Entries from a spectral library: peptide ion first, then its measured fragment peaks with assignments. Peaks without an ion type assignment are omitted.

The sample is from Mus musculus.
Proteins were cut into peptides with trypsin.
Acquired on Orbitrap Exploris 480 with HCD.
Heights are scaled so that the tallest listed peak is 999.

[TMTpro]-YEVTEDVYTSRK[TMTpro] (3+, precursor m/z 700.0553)
<peaks>
136.076 (412) <Imm-Y>
305.216 (517) <tag ion>
346.127 (244) <TED internal>
440.286 (144) <a1>
451.323 (634) <y1>
468.282 (241) <b1>
529.323 (999) <y6^2>
597.324 (713) <b2>
677.432 (294) <y3-NH3>
696.392 (608) <b3>
778.479 (338) <y4-NH3>
797.442 (231) <b4>
815.944 (138) <y11^2>
824.419 (130) <b11^2>
926.486 (168) <b5>
941.547 (196) <y5-NH3>
958.569 (310) <y5>
1041.512 (766) <b6>
1140.586 (224) <b7>
1172.669 (241) <y7>
1301.712 (276) <y8>
1402.761 (598) <y9>
1501.832 (230) <y10>
1630.879 (274) <y11>
</peaks>
Probability: 99%

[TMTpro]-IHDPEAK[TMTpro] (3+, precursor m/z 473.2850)
<peaks>
278.184 (171) <b2^2>
298.142 (49) <PEA internal>
305.216 (351) <tag ion>
335.698 (142) <b3^2>
390.305 (295) <a1>
418.301 (999) <b1>
451.322 (390) <y1>
522.361 (422) <y2>
527.367 (41) <a2>
555.362 (95) <b2>
633.394 (75) <y3-H2O>
651.404 (152) <y3>
670.388 (168) <b3>
748.457 (99) <y4>
</peaks>
Probability: 99%

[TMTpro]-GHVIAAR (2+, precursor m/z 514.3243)
<peaks>
158.093 (218) <y1-NH3>
175.120 (999) <y1>
300.169 (97) <y3-NH3>
305.216 (298) <tag ion>
356.231 (93) <b4^2>
362.238 (108) <b1>
391.748 (170) <b5^2>
471.304 (125) <a2>
499.298 (876) <b2>
529.348 (154) <y5>
570.374 (126) <a3>
598.366 (324) <b3>
711.452 (124) <b4>
782.488 (136) <b5>
</peaks>
Probability: 95%

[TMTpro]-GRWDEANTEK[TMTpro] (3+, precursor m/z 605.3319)
<peaks>
159.093 (195) <Imm-W>
259.674 (285) <b2^2>
305.215 (431) <tag ion>
410.228 (999) <b4^2>
451.323 (823) <y1>
474.749 (185) <b5^2>
501.314 (266) <b2-NH3>
567.290 (254) <b7^2>
580.366 (456) <y2>
599.659 (218) <p-NH3^3>
681.414 (483) <y3>
682.337 (307) <b9^2>
795.457 (176) <y4>
802.421 (583) <b4-NH3>
819.451 (565) <b4>
866.496 (267) <y5>
931.467 (238) <b5-NH3>
948.494 (175) <b5>
995.543 (259) <y6>
1002.505 (185) <b6-NH3>
1133.574 (292) <b7>
1335.671 (413) <a9>
1363.665 (245) <b9>
</peaks>
Probability: 99%